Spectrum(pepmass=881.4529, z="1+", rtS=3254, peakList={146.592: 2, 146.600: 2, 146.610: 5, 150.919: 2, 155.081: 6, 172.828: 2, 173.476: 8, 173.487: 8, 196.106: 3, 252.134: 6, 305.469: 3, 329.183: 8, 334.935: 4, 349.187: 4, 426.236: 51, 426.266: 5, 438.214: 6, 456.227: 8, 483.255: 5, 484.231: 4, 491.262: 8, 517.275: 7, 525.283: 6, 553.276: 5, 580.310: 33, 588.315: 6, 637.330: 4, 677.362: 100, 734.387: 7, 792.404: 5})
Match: FGPPGPPAAA, secure, 99%
Modifications: none | Chemical formula: C42H60N10O11 | Monoisotopic mass: 880.4443 Da | Backbone bonds with an ion: 7 of 9 | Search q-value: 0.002 | Protein: Inter-alpha-trypsin inhibitor heavy chain H4 (ITIH4, Q3T052) | Residues: 651-660 | Organism: Bos taurus | Stretches of unproven order: P7-A9
Marked peaks:
internal GP	155.081
internal GPP	252.134
y4	329.183
internal PPGP	349.187
y5	426.236
b5-18	438.214
b5	456.227
y6	483.255
internal PGPPAA	491.262
internal PPGPPA	517.275
a6	525.283
b6	553.276
y7	580.310
y8	677.362
y9	734.387
b9	792.404

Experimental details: Organism of origin: Homo sapiens. Conditions of this sample: run type: fraction series; strain: SK-N-MC expressing HLA-A*02:01; material: cells; health: Ewing sarcoma; treatment: untreated; extract: HLA class I peptides (bb7.2 immunoprecipitation); fraction: 3. The peptides were measured without protease digestion. Instrument = Orbitrap Fusion.